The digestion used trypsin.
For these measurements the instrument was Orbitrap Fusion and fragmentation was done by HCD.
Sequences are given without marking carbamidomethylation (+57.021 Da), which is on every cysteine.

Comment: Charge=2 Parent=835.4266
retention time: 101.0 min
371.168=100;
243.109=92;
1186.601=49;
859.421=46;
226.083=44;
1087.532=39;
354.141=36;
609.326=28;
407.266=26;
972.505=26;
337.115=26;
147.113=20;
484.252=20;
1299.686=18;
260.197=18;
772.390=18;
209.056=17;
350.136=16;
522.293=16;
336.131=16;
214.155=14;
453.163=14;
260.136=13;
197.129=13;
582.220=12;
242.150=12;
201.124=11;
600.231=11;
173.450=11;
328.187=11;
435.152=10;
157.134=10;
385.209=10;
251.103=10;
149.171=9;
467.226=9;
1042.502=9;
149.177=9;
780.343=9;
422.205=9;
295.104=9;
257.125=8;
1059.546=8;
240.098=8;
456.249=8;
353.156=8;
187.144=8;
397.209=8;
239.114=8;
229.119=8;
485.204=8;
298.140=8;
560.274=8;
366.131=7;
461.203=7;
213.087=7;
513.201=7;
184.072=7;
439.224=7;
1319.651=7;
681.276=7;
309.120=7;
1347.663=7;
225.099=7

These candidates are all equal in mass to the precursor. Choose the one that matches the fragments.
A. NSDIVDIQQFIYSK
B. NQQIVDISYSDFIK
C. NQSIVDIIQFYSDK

B.

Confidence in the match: very high
Matched peaks:
| m/z | ion |
|---|---|
| 147.113 | y1 |
| 260.197 | y2 |
| 407.266 | y3 |
| 522.293 | y4 |
| 609.326 | y5 |
| 772.390 | y6 |
| 859.421 | y7 |
| 972.505 | y8 |
| 1087.532 | y9 |
| 1186.601 | y10 |
| 1299.686 | y11 |
| 243.109 | b2 |
| 371.168 | b3 |
| 484.252 | b4 |
| 225.099 | b2-18 |
| 226.083 | b2-17 |
| 353.156 | b3-18 |
| 354.141 | b3-17 |
| 467.226 | b4-17 |
| 201.124 | internal IS |
| 214.155 | internal QI-28 |
| 229.119 | internal DI |
| 242.150 | internal QI |
| 251.103 | internal SY |
| 257.125 | internal QQ |
| 328.187 | internal IVD |
| 350.136 | internal SDF |
| 366.131 | internal YSD |
| 453.163 | internal SYSD |
| 456.249 | internal QIVD |
| 513.201 | internal YSDF |